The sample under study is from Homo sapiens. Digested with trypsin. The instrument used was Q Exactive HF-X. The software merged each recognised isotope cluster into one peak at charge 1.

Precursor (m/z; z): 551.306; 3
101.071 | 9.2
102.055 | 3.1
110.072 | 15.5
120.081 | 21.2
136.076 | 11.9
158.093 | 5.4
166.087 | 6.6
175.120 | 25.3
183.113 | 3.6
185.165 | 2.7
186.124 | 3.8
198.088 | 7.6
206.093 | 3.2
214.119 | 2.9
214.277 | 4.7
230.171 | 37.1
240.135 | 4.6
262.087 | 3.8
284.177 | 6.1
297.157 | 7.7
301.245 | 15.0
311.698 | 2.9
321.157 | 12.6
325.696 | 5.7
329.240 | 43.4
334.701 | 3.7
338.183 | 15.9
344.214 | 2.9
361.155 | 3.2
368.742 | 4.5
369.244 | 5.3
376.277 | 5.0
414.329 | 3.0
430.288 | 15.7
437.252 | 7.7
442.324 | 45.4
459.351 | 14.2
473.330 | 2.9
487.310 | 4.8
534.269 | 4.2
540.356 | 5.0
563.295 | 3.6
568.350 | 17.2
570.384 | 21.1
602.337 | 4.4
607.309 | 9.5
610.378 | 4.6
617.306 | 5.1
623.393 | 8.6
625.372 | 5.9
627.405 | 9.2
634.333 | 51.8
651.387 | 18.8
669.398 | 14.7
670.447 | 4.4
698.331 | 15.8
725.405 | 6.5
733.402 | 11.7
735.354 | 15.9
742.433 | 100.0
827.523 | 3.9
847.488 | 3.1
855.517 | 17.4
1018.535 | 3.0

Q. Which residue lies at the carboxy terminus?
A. R (arginine).

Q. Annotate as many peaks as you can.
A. {"y(1) +R": 175.120, "y(2) +Y": 338.183, "y(3) +V": 437.252, "y(5) +M(ox)N": 698.331, "b(1) +(tmt)-V": 329.240, "b(2) +L": 442.324, "b(3) +Q": 570.384, "b(4) +G": 627.405, "b(5) +D": 742.433, "b(6) +L": 855.517, "y(1)-NH3": 158.093, "y(2)-NH3": 321.157, "y(4)-NH3": 534.269, "y(5)-CH4SO": 634.333, "y(6)-CH4SO": 733.402, "y(9)-CH4SO": 1018.535, "b(4)-NH3": 610.378, "b(5)-NH3": 725.405, "a(1)": 301.245, "a(2)": 414.329, "a(6)": 827.523, "int(NV-CO)": 186.124, "int(NV)": 214.119, "int(M(ox)N)": 262.087, "int(VM(ox)N)": 361.155, "imm Q": 101.071, "imm Y": 136.076, "cleaved tag": 230.171}

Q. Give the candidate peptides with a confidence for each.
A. (tmt)-VLQGDLVM(ox)NVYR
Probability correct: 99%

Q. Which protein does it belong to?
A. Fatty acid synthase (FASN, P49327), residues 1496 to 1507.

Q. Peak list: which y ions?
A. y1, y2, y3 and y5.